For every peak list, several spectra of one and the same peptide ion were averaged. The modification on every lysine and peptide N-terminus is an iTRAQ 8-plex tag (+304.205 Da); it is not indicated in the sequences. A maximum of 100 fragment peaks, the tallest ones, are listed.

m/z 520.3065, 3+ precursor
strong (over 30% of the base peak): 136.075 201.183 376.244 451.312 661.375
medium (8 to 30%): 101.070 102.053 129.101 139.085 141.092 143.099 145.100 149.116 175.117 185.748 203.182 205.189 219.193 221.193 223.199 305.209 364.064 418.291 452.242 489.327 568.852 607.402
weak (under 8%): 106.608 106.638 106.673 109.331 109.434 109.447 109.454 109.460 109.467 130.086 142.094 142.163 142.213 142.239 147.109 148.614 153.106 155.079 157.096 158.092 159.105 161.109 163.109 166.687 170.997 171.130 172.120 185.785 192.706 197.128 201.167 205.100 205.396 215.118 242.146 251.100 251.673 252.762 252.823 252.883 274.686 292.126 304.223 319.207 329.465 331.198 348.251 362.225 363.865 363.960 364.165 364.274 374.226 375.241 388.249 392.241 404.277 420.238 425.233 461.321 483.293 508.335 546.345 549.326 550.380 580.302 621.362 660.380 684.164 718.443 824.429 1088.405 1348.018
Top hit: ALGDYQGVK
How sure: 0.99
PTMs: only the fixed ones | Matched intensity: 34% | Protein match: Eukaryotic initiation factor 4A-2 (TIF4A-2, P41377) | Position in protein: 129-137
Explained peaks: 136.075 immonium Y; 451.312 y1; 376.244 b1; 661.375 b4; 305.209 whole tag; 489.327 b2; 607.402 y3; 101.070 immonium Q; 550.380 y2; 546.345 b3; 348.251 a1; 824.429 b5

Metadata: The sample was obtained from Arabidopsis thaliana. Ion dissociation was performed by HCD.